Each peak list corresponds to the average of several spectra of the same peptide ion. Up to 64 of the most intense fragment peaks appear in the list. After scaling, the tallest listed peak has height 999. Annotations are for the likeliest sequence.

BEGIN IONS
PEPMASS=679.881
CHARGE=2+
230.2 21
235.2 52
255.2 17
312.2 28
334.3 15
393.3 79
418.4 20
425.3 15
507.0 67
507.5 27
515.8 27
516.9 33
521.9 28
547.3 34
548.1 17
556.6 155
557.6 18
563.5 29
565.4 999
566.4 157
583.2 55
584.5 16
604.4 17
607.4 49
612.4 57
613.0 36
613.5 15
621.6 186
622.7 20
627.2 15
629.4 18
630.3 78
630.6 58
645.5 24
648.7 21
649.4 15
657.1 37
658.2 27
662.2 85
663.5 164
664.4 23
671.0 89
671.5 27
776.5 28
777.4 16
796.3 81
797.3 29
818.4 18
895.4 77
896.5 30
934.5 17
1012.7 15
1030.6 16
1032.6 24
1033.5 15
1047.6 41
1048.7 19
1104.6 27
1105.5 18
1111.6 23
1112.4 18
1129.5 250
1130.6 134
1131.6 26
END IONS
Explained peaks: 312.2 -> y3 | 583.2 -> y6 | 796.3 -> y8 | 895.4 -> y9 | 1032.6 -> y10 | 1129.5 -> y11 | 565.4 -> y11++ | 230.2 -> b2 | 1047.6 -> b10 | 1104.6 -> b11 | 621.6 -> b12++ | 1111.6 -> y11-H2O | 671.0 -> precursor-H2O++ | 797.3 -> y8 13C | 896.5 -> y9 13C | 1033.5 -> y10 13C | 1048.7 -> b10 13C | 1105.5 -> b11 13C | 1130.6 -> y11 13C
Peptide call: TKPHVNVGTIGHV - 0.99
Modified residues: none | Elemental formula: C60H99N19O17 | Share of listed intensity explained: 55% | Backbone bonds with an ion: 8 of 12

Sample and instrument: The sample was obtained from Escherichia coli. Fragmentation used: CID. Fragment tolerance: 0.5 m/z.